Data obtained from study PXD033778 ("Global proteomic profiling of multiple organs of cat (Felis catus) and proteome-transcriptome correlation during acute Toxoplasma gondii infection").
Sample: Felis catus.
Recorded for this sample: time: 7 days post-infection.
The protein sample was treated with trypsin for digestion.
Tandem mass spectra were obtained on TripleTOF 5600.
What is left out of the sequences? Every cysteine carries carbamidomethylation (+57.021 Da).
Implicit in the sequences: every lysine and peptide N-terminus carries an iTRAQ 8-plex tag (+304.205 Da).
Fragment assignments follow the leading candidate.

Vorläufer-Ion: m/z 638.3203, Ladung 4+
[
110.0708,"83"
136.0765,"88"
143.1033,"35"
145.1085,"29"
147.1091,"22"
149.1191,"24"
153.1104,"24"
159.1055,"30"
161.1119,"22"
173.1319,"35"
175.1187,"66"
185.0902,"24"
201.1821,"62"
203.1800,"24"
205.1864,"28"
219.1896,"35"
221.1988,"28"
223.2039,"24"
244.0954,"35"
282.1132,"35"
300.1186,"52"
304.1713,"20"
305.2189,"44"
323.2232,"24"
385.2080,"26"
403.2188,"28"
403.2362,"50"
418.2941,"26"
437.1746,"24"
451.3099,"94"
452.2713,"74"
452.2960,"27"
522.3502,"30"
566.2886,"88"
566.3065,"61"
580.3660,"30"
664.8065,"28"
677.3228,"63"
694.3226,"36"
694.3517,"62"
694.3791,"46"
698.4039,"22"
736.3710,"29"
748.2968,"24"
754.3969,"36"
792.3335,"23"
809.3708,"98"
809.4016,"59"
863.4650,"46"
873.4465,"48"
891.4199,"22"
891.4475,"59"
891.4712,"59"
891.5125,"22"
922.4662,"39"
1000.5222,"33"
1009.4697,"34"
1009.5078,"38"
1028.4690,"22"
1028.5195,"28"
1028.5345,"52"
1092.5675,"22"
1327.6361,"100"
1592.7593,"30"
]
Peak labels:
y1 +R 175.12
y3 +VE 403.24
y4 +Y 566.29
y5 +Q 694.35
y6 +D 809.37
y7 +L 922.47
y8 +S 1009.51
b4 754.40
b5 +H 891.47
b6 +H 1028.52
b9 +PSD 1327.64
y5-NH3 677.32
b5-H2O 873.45
a5 863.47
a6 1000.52
internal-PSD 300.12
internal-HPSD 437.17
imm. H 110.07
imm. Y 136.08
Candidate peptides: {"FQSSHHPSDITSLDQYVER": "90%"}
Mods: only the fixed ones; Elemental formula: C104[13C]7H168N31[15N]O37; Calculated monoisotopic mass: 2549.2453 Da; Precursor mass error: +2.6 ppm; Explained intensity: 42%; Protein: Histidine kinase/HSP90-like ATPase domain-containing protein (HSP90B1, A0ABI7Y6C6); Measured neutral mass: 2549.252 Da